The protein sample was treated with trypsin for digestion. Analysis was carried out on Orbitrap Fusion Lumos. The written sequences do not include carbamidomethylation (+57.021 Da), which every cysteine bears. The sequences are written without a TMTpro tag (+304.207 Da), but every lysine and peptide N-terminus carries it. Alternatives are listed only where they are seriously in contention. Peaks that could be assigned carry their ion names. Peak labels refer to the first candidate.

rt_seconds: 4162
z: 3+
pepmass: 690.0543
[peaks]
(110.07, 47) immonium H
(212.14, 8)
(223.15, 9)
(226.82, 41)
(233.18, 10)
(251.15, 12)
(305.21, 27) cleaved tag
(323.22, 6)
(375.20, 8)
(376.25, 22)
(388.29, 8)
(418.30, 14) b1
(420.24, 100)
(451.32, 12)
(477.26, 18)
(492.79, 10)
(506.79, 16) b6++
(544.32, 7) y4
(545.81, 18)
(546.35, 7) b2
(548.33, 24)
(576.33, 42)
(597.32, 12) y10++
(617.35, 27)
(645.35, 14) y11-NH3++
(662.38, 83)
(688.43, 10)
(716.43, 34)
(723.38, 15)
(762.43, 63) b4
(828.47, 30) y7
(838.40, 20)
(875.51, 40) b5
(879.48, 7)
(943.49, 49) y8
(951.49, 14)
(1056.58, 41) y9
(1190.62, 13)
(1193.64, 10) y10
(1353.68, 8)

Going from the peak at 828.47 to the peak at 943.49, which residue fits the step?
Difference 115.02, in line with aspartate (D) (residue mass 115.03).

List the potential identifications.
1) LQTDLHIDGNLQQLR	confident

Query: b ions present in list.
b1, b2, b4, b5 and b6.